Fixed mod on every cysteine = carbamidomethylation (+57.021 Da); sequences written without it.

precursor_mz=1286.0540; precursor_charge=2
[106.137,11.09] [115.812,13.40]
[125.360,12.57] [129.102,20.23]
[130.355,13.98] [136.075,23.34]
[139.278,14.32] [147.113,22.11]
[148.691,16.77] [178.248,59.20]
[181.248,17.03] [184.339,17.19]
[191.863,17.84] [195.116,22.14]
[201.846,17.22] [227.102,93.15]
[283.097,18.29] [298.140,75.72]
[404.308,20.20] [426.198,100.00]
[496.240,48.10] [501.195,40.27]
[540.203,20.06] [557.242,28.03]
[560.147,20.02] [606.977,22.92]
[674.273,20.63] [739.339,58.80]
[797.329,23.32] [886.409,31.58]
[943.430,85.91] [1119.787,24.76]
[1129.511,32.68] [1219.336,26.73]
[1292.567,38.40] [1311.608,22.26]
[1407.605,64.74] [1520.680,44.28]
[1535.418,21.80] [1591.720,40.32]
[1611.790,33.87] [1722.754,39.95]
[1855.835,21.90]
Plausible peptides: {"EYPEAQMMAIDYWGFGWDYAK": "99%"}
Modified residues: none; Monoisotopic mass: 2570.0923 Da; Mass error: +0.5 ppm; Cleavages seen: 11 of 20; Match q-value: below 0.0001
Assignments: y1-H2O (129.102) | immonium Y (136.075) | y1 (147.113) | internal PE (227.102) | internal PEA (298.140) | internal PEAQ (426.198) | y4 (496.240) | b4-H2O (501.195) | internal PEAQM (557.242) | y6 (739.339) | y7 (886.409) | y8 (943.430) | y9 (1129.511) | y10 (1292.567) | y11 (1407.605) | y12 (1520.680) | y13 (1591.720) | y14 (1722.754)

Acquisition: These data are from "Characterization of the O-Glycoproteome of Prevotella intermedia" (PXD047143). Derived from Prevotella intermedia ATCC 25611 = DSM 20706. Sample details: strain: ATCC 25611. Protein digestion was performed with trypsin. Measured on Orbitrap Fusion Lumos.